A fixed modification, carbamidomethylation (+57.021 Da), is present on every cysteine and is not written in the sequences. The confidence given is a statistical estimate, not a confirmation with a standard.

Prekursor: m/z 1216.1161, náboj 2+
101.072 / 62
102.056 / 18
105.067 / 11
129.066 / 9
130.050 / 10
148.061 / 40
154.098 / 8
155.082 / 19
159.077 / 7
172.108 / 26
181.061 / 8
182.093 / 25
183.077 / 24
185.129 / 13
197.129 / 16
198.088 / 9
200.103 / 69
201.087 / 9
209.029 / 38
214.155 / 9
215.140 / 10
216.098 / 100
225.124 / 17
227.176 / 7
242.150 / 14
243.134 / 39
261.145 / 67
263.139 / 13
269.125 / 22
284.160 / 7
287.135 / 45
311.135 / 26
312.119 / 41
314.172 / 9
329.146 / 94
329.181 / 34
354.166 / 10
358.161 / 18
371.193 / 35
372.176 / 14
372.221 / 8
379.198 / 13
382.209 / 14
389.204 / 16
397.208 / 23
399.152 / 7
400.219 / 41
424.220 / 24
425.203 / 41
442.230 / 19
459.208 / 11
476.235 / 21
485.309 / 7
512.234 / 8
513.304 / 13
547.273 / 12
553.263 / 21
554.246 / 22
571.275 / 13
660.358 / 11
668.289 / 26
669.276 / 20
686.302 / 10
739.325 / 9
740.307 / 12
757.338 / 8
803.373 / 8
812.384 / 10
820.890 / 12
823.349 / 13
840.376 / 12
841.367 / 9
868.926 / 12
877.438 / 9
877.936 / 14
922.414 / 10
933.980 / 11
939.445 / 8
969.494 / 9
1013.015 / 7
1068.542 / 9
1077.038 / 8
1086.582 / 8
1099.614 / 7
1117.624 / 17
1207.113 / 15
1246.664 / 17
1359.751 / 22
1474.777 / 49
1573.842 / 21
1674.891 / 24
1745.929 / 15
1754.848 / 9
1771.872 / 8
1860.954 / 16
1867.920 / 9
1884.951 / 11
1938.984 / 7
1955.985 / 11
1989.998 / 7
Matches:
1. QAELEDATVDLERSTLLASQLE: high
Mods: none
Mass error: +2.1 ppm
Bonds covered: 17 of 21
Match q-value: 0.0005
Cleavage: one end was not made by the enzyme
Residues the ladder does not order: Q1-A2, R13-L16
Fragment matches: y1 at 148.06, y2 at 261.15, y3 at 389.20, y4 at 476.24, y5 at 547.27, y6 at 660.36, y10 at 1117.62, y11 at 1246.66, y12 at 1359.75, y13 at 1474.78, y14 at 1573.84, y15 at 1674.89, y16 at 1745.93, y17 at 1860.95, y18 at 1990.00, b2 at 200.10, b3 at 329.15, b4 at 442.23, b5 at 571.28, b6 at 686.30, b7 at 757.34, b16 at 1771.87, b17 at 1884.95, b18 at 1955.99, y1-H2O at 130.05, y2-H2O at 243.13, y3-H2O at 371.19, y3-NH3 at 372.18, y4-NH3 at 459.21, y10-H2O at 1099.61, b2-H2O at 182.09, b2-NH3 at 183.08, b3-H2O at 311.14, b3-NH3 at 312.12, b4-H2O at 424.22, b4-NH3 at 425.20, b5-H2O at 553.26, b5-NH3 at 554.25, b6-H2O at 668.29, b6-NH3 at 669.28, b7-H2O at 739.33, b7-NH3 at 740.31, b8-H2O at 840.38, b9-H2O at 939.45, b15-H2O 2+ at 820.89, b16-NH3 at 1754.85, b16-H2O 2+ at 877.44, b17-NH3 at 1867.92, b17-H2O 2+ at 933.98, b18-NH3 at 1938.98, b18-H2O 2+ at 969.49, b19-H2O 2+ at 1013.02, b20-H2O 2+ at 1077.04, a1 at 101.07, a2 at 172.11, precursor-H2O 2+ at 1207.11, int. AS at 159.08, int. LA at 185.13, int. TL-H2O at 197.13, int. SQ-H2O at 198.09, int. AE at 201.09, int. QL-CO at 214.16, int. TL at 215.14, int. SQ at 216.10, int. LL at 227.18, int. QL at 242.15, int. ASQ-H2O at 269.13, int. ASQ at 287.14, int. AEL at 314.17, int. SQL at 329.18, int. LED at 358.16, int. LASQ at 400.22, E immonium at 102.06, b16-H2O 2+ isotope at 877.94

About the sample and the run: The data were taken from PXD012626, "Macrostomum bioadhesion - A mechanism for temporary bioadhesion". The sample under study is from Macrostomum lignano. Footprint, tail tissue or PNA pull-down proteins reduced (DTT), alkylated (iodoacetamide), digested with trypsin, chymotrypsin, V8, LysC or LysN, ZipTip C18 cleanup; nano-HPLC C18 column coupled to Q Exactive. The sample: strain: DV1; material: tail tissue; extract: deglycosylated. Proteins were cut into peptides with Lys-N. Measured on Q Exactive (HCD).